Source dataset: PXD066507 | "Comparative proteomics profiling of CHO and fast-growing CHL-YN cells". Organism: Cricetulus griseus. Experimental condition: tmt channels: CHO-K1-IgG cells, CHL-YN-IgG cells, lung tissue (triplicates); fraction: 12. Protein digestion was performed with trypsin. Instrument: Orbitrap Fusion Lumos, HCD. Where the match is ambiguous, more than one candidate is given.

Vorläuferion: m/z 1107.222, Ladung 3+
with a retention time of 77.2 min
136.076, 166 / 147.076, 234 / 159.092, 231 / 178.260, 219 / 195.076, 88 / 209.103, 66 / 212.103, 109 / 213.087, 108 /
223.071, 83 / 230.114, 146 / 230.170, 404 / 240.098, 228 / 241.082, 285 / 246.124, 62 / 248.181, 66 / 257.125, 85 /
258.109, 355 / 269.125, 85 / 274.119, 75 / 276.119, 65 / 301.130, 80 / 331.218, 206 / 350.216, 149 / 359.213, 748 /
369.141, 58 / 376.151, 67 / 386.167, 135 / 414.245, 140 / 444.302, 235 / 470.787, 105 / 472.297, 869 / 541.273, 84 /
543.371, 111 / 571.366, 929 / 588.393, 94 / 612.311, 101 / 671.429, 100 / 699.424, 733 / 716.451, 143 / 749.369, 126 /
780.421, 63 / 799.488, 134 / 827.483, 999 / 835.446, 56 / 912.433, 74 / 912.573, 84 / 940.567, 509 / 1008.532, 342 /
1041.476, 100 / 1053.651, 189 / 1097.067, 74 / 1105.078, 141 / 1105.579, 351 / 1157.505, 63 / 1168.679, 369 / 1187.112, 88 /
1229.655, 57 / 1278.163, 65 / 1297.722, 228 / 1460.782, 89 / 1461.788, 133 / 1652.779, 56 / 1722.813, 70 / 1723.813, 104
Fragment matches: y1 +Q = 147.076, y2 +E = 276.119, y15 = 1722.813, b1 +[TMT6plex]-E = 359.213, b2 +I = 472.297, b3 +V = 571.366, b4 +Q = 699.424, b5 +Q = 827.483, b6 +L = 940.567, b7 +I = 1053.651, b8 +D = 1168.679, b9 +E = 1297.722, b10 +Y = 1460.782, b17^2 = 1105.078, y2-H2O = 258.109, y3-H2O = 386.167, b20-NH3^2 = 1278.163, a1 = 331.218, a2 = 444.302, a3 = 543.371, a4 = 671.429, a5 = 799.488, a6 = 912.573, HA internal = 209.103, TQ-H2O internal = 212.103, PD internal = 213.087, TQ internal = 230.114, SW-CO internal = 246.124, QQ internal = 257.125, SW internal = 274.119, YH internal = 301.130, PDY internal = 376.151, Imm-Y = 136.076, Imm-W = 159.092, cleaved tag = 230.170, b17^2+i = 1105.579, b10+i = 1461.788, y15+i = 1723.813
Likeliest peptide: [TMT6plex]-EIVQQLIDEYHAATRPDYISWGTQEQ, probability 99%
Formula: C145[13C]4H224N37[15N]O48 | Bonds covered: 14 of 25 | Precursor neutral mass: 3318.644 Da